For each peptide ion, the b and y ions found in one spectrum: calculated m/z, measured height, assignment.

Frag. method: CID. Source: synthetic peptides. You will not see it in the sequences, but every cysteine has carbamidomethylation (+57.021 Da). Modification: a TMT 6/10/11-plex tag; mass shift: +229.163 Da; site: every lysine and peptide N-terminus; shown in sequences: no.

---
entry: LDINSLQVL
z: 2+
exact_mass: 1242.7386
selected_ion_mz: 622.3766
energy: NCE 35
x: [231.1703, 359.2289, 772.4402, 885.5243, 1013.5829]
RelativeIntensity: [33, 22, 22, 56, 100]
label: ["y2+", "y3+", "b5+", "b6+", "b7+"]

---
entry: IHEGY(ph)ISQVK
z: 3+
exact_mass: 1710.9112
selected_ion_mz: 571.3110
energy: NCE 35
x: [302.2050, 333.6923, 343.2543, 345.7210, 376.2757, 402.2631, 455.2071, 475.3441, 480.3132, 511.7491, 523.7779, 552.2886, 555.2651, 603.4027, 609.3558, 616.8099, 619.2944, 666.3773, 668.8286, 685.3394, 690.4348, 803.5188, 909.4069, 1022.4910, 1109.5229]
RelativeIntensity: [2, 4, 2, 2, 74, 2, 100, 57, 7, 46, 3, 4, 28, 24, 5, 1, 31, 2, 26, 2, 42, 5, 8, 8, 2]
label: ["y3++", "b4++", "b1+", "y4++", "y1+", "y5++", "b5++", "y2+", "b2+", "b6++", "y6++", "y7++", "b7++", "y3+", "b3+", "y8++", "b8++", "b4+", "b9++", "y9++", "y4+", "y5+", "b5+", "b6+", "b7+"]

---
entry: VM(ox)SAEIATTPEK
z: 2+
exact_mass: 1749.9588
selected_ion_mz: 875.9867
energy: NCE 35
x: [329.2386, 376.2757, 602.3711, 703.4188, 763.3857, 804.4664, 947.5070, 988.5876, 1048.5546, 1117.6302, 1149.6023, 1188.6674]
RelativeIntensity: [9, 36, 100, 27, 36, 36, 27, 27, 9, 9, 18, 9]
label: ["b1+", "y1+", "y3+", "y4+", "b5+", "y5+", "b7+", "y7+", "b8+", "y8+", "b9+", "y9+"]

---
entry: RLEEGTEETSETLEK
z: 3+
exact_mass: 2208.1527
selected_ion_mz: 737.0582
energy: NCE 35
x: [314.7026, 360.2287, 376.2757, 379.2239, 386.2713, 407.7346, 424.7500, 458.2585, 499.3554, 505.3183, 522.7798, 583.3111, 587.3011, 618.4024, 637.8250, 681.3409, 698.3563, 719.4501, 726.8670, 745.8622, 757.4406, 791.3883, 796.3860, 814.4620, 848.4927, 852.9281, 855.9096, 915.5097, 917.4494, 935.5247, 1036.5724, 1044.5522, 1165.6150, 1173.5948, 1274.6426, 1294.6576, 1361.6746, 1452.7267, 1490.7172, 1591.7649]
RelativeIntensity: [6, 2, 44, 8, 2, 2, 2, 6, 3, 100, 34, 1, 51, 52, 25, 29, 2, 73, 3, 29, 8, 2, 93, 2, 17, 40, 1, 2, 64, 22, 16, 5, 9, 9, 5, 1, 2, 4, 2, 1]
label: ["b3++", "y4++", "y1+", "b4++", "b1+", "b5++", "y5++", "b6++", "b2+", "y2+", "b7++", "y8++", "b8++", "y3+", "b9++", "b10++", "y10++", "y4+", "y11++", "b11++", "b4+", "y12++", "b12++", "b5+", "y5+", "b13++", "y13++", "b6+", "b14++", "y6+", "y7+", "b7+", "y8+", "b8+", "b9+", "y9+", "b10+", "y11+", "b11+", "b12+"]

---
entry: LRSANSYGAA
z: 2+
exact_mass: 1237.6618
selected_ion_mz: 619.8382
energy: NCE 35
x: [343.2543, 381.1768, 386.2374, 429.7534, 499.3554, 511.2850, 539.7958, 575.3143, 586.3874, 657.4245, 771.4675, 858.4995, 896.4221, 1021.5628, 1078.5842]
RelativeIntensity: [2, 1, 6, 12, 1, 19, 74, 100, 1, 2, 2, 5, 3, 8, 4]
label: ["b1+", "y4+", "b5++", "b6++", "b2+", "b7++", "b8++", "b9++", "b3+", "b4+", "b5+", "b6+", "y9+", "b7+", "b8+"]

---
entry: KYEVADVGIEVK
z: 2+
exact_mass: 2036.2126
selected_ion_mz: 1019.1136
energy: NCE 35
x: [376.2757, 475.3441, 582.8369, 587.4281, 604.3867, 632.3711, 660.8818, 717.4708, 750.4915, 774.4922, 781.9451, 831.4794, 873.5607, 879.5340, 978.6024, 988.5876, 1049.6395, 1059.6248, 1158.6931, 1164.6665, 1263.7349, 1287.7357, 1320.7563, 1433.8405, 1450.7991, 1562.8831, 1661.9514]
RelativeIntensity: [18, 17, 5, 16, 12, 1, 8, 7, 6, 21, 9, 3, 72, 20, 14, 17, 11, 12, 16, 100, 18, 6, 8, 15, 19, 20, 12]
label: ["y1+", "y2+", "b6++", "b1+", "y3+", "b7++", "b8++", "y4+", "b2+", "y5+", "b10++", "b11++", "y6+", "b3+", "b4+", "y7+", "b5+", "y8+", "y9+", "b6+", "b7+", "y10+", "b8+", "b9+", "y11+", "b10+", "b11+"]

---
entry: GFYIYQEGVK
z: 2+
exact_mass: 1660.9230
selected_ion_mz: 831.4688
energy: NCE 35
x: [287.1917, 376.2757, 434.2601, 475.3441, 476.7687, 532.3656, 533.3107, 597.3234, 661.4082, 710.4075, 789.4668, 873.4708, 952.5301, 1001.5294, 1065.6141, 1130.5720, 1187.5934, 1228.6775, 1286.6619, 1375.7460]
RelativeIntensity: [10, 64, 35, 5, 1, 91, 15, 81, 36, 80, 29, 48, 100, 37, 43, 66, 19, 39, 44, 6]
label: ["b1+", "y1+", "b2+", "y2+", "y6++", "y3+", "y7++", "b3+", "y4+", "b4+", "y5+", "b5+", "y6+", "b6+", "y7+", "b7+", "b8+", "y8+", "b9+", "y9+"]

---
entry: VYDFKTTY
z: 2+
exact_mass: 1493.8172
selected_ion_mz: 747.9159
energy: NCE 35
x: [329.2386, 492.3019, 556.3312, 583.8002, 606.8551, 607.3289, 657.3789, 741.4344, 754.3973, 888.5028, 1003.5298, 1166.5931]
RelativeIntensity: [17, 7, 17, 2, 17, 100, 28, 4, 2, 79, 13, 33]
label: ["b1+", "b2+", "b5++", "y7++", "b6++", "b3+", "b7++", "y4+", "b4+", "y5+", "y6+", "y7+"]

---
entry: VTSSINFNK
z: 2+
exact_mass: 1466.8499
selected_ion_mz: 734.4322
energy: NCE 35
x: [329.2386, 376.2757, 430.2863, 490.3187, 517.3184, 604.3503, 637.3871, 717.4344, 751.4300, 831.4774, 864.5141, 951.5461, 978.5458, 1038.5781, 1092.5887, 1139.6259]
RelativeIntensity: [30, 19, 16, 28, 15, 33, 28, 25, 51, 30, 25, 32, 23, 40, 21, 100]
label: ["b1+", "y1+", "b2+", "y2+", "b3+", "b4+", "y3+", "b5+", "y4+", "b6+", "y5+", "y6+", "b7+", "y7+", "b8+", "y8+"]